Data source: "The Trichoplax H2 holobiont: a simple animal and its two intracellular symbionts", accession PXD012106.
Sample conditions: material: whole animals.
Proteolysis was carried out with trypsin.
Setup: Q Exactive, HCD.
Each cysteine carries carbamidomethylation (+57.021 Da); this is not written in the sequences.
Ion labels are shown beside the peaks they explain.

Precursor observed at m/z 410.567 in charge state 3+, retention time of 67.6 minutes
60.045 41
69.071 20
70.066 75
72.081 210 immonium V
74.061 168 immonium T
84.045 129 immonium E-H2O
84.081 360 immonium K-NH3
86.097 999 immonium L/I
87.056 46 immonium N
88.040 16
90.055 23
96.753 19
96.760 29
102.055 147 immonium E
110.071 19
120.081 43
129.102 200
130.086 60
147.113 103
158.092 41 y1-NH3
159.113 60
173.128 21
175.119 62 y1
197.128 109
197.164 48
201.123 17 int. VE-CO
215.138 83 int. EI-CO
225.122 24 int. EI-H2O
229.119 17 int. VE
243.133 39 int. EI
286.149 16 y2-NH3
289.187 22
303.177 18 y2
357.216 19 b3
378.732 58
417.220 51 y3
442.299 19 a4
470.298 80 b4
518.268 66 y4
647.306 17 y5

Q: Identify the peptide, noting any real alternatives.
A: KVEILETNQR
Estimated probability: 0.99
Lower-ranked matches: -

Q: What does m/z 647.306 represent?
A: You are looking at y5 at m/z 647.306, which corresponds to the last 5 residues (ETNQR), charge 1+.